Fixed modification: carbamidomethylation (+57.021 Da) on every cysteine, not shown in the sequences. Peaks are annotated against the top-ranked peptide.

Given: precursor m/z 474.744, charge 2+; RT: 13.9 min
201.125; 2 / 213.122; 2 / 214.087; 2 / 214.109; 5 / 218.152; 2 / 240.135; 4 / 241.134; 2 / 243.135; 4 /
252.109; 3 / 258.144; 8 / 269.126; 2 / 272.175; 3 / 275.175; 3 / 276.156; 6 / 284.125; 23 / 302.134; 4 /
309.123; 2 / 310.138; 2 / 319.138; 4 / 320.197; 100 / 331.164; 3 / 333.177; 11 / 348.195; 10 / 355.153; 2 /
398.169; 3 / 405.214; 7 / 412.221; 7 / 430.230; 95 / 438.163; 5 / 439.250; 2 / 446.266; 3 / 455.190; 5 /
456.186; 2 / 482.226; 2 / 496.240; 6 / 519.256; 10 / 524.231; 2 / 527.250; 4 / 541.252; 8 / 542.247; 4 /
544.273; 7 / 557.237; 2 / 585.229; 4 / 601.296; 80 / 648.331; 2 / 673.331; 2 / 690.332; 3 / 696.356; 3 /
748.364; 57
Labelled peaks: a2 = 320.20, y4 = 430.23, y6 = 601.30, y7 = 748.36, internal PGE = 284.13, y3 = 333.18, b4 = 519.26, b2 = 348.20, y2-18 = 258.14, y5 = 544.27, b3 = 405.21, y4-18 = 412.22, y2 = 276.16, y5-17 = 527.25, internal FGN = 319.14, internal NPGE = 398.17, b2-17 = 331.16, b6 = 673.33, internal GNP = 269.13
Putative peptide: K(lac)FGNPGEK
Match confidence: probable, 90%
Organism: Homo sapiens; Measured neutral mass: 947.473 Da

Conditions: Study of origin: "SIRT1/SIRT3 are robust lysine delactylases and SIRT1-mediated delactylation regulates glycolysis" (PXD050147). Species: Homo sapiens. Sample details: strain: HepG2; material: cells; health: hepatoblastoma; genotype: wild type; extract: lysine lactylation peptide enrichment (pan anti-Kla). The digesting enzyme was trypsin. Precursors were fragmented using HCD; instrument: Q Exactive HF.